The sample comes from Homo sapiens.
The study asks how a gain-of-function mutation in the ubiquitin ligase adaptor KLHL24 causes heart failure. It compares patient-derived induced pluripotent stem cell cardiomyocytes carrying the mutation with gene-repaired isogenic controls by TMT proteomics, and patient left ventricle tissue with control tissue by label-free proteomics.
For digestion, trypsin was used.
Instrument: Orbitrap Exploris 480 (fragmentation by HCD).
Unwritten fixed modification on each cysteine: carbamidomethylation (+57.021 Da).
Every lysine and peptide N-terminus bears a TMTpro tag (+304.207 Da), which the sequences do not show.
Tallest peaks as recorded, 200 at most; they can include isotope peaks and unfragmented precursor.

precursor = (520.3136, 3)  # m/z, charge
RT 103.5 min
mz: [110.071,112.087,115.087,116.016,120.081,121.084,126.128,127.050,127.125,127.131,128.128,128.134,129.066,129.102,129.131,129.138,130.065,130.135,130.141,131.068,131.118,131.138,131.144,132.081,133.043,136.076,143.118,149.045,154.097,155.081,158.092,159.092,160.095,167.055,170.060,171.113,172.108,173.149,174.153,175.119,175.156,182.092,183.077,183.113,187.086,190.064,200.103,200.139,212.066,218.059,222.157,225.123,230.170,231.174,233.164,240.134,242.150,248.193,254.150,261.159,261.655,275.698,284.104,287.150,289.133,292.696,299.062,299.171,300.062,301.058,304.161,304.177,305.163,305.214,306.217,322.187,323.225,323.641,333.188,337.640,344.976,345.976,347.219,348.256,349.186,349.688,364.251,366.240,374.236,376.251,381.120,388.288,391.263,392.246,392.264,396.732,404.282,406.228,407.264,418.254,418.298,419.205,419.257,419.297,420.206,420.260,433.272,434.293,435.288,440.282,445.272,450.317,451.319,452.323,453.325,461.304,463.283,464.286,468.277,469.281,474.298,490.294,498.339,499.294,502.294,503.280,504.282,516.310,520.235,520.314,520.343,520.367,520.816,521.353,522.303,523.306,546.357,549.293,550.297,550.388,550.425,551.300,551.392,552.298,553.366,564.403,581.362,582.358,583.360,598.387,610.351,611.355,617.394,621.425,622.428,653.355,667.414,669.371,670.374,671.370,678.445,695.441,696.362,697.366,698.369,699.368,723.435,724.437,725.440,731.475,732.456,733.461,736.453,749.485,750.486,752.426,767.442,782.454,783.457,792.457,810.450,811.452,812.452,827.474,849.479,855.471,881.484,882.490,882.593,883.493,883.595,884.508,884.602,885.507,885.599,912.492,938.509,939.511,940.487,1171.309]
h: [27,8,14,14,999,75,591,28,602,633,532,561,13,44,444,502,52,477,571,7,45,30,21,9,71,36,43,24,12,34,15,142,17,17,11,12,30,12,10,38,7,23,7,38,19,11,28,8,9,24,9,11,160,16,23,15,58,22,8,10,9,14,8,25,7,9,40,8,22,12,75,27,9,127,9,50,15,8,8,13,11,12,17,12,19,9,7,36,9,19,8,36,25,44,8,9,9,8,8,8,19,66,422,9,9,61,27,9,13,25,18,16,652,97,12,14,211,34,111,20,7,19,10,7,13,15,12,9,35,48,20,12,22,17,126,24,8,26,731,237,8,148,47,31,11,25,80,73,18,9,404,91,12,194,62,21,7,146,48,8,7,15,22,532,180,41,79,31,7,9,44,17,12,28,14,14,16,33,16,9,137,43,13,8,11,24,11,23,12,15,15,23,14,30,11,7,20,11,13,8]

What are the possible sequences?
NMFLQAVK
Estimated confidence: secure

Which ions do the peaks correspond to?
y1 = 451.319; y2 = 550.388; y2++ = 275.698; y3 = 621.425; y4 = 749.485; b1 = 419.257; b2 = 550.297; b3 = 697.366; b4 = 810.450; b5 = 938.509; y1-NH3 = 434.293; y4-H2O = 731.475; y4-NH3 = 732.456; a1 = 391.263; a2 = 522.303; a3 = 669.371; a4 = 782.454; prec+++ = 520.314; AV-CO internal = 143.118; AV internal = 171.113; QA-CO internal = 172.108; QA internal = 200.103; FL-CO internal = 233.164; LQ internal = 242.150; FL internal = 261.159; QAV internal = 299.171; immonium F = 120.081; whole tag = 305.214; reporter = 126.128; reporter = 127.125; reporter = 127.131; reporter = 128.128; reporter = 128.134; reporter = 129.131; reporter = 129.138; reporter = 130.135; reporter = 130.141; reporter = 131.138; reporter = 131.144; immonium F M+1 = 121.084; whole tag M+1 = 306.217; a1 M+1 = 392.264; b1 M+1 = 420.260; y1 M+1 = 452.323; y1 M+2 = 453.325; a2 M+1 = 523.306; b2 M+1 = 551.300; y2 M+1 = 551.392; y3 M+1 = 622.428; a3 M+1 = 670.374; b3 M+1 = 698.369; b3 M+2 = 699.368; y4-NH3 M+1 = 733.461; y4 M+1 = 750.486; a4 M+1 = 783.457; b4 M+1 = 811.452; b4 M+2 = 812.452; b5 M+1 = 939.511

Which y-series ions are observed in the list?
y1, y2, y3 and y4.